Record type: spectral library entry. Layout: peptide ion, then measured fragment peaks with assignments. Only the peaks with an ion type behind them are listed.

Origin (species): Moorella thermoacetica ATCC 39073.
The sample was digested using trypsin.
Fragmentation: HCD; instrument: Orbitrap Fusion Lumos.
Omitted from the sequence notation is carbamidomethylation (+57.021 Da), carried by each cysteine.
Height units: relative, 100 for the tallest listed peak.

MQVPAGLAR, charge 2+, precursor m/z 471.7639
(584.353, 100.0) <y6>,
(260.107, 53.0) <b2>,
(683.422, 33.0) <y7>,
(175.119, 12.5) <y1>,
(292.680, 10.6) <y6^2+>,
(243.080, 9.9) <b2-NH3>,
(359.175, 9.5) <b3>,
(228.134, 6.1) <QV internal>,
(487.299, 5.6) <y5>,
(811.475, 5.0) <y8>,
(567.329, 4.4) <y6-NH3>,
(197.129, 4.3) <VP internal>,
(242.150, 3.8) <AGL internal>,
(794.455, 3.7) <y8-NH3>,
(416.263, 3.6) <y4>
Confidence: almost certain

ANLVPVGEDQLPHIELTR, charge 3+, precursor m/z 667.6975
(865.490, 100.0) <y7>,
(186.088, 73.6) <b2>,
(299.172, 70.1) <b3>,
(802.427, 69.0) <y14^2+>,
(175.119, 32.0) <y1>,
(169.134, 29.1) <VP-CO internal>,
(1407.717, 26.2) <y12>,
(704.366, 23.5) <y12^2+>,
(110.072, 19.7) <imm(H)>,
(197.129, 19.6) <VP internal>,
(1106.640, 14.7) <y9>,
(254.150, 14.7) <PVG internal>,
(1221.656, 14.2) <y10>,
(383.193, 14.0) <PVGE internal>,
(978.584, 13.9) <y8>,
(518.298, 13.4) <y4>,
(498.222, 13.3) <PVGED internal>,
(215.140, 12.7) <LT internal>,
(753.898, 10.2) <y13^2+>
Confidence: almost certain

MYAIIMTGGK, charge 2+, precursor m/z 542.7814
(267.116, 100.0) <a2>,
(790.451, 68.6) <y8>,
(606.329, 41.5) <y6>,
(295.111, 30.0) <b2>,
(366.149, 27.1) <b3>,
(493.244, 27.1) <y5>,
(362.204, 26.0) <y4>,
(719.412, 25.8) <y7>,
(953.514, 22.0) <y9>,
(136.076, 16.3) <imm(Y)>,
(261.156, 12.1) <y3>,
(129.103, 6.4) <y1-H2O>
Confidence: almost certain

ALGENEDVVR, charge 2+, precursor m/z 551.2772
(917.433, 100.0) <y8>,
(157.134, 64.8) <a2>,
(731.369, 32.0) <y6>,
(175.119, 25.6) <y1>,
(185.129, 20.2) <b2>,
(488.284, 13.9) <y4>,
(860.415, 12.7) <y7>,
(373.256, 11.6) <y3>,
(617.326, 10.6) <y5>,
(158.093, 9.9) <y1-NH3>,
(274.188, 7.0) <y2>,
(187.072, 6.2) <GE internal>,
(159.077, 6.1) <GE-CO internal>,
(242.150, 5.3) <b3>,
(900.415, 5.2) <y8-NH3>,
(714.345, 4.6) <y6-NH3>
Confidence: highly likely

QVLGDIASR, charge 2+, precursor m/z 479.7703
(731.406, 100.0) <y7>,
(618.322, 82.7) <y6>,
(446.273, 40.0) <y4>,
(200.139, 31.2) <a2>,
(470.765, 31.0) <p-H2O^2+>,
(175.119, 28.9) <y1>,
(561.300, 16.1) <y5>,
(210.124, 15.0) <b2-H2O>,
(333.187, 14.4) <y3>,
(228.134, 11.8) <b2>,
(286.141, 11.3) <LGD internal>
Confidence: almost certain